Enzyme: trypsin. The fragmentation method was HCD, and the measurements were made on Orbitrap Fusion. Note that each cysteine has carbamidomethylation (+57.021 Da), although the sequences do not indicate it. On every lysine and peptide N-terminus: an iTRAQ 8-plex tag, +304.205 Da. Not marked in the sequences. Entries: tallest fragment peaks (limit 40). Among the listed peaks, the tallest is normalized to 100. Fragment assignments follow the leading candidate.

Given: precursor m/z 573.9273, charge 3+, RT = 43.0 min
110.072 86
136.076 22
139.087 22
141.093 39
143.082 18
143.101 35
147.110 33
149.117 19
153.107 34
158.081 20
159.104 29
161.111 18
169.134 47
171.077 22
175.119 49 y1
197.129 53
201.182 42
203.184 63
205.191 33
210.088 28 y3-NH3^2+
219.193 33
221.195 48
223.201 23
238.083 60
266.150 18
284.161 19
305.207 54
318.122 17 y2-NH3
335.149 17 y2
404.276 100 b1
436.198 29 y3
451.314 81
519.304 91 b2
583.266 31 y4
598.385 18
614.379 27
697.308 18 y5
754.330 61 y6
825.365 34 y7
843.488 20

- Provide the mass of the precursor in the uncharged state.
  The neutral mass is 1718.760 Da, from (m/z − 1.00728) × 3.

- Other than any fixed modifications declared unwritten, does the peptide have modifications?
  Yes, it carries oxidation on M3.

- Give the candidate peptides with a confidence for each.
  VDM[Oxidation]NDAGNFTCR, 99%

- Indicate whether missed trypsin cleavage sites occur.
  The peptide contains none.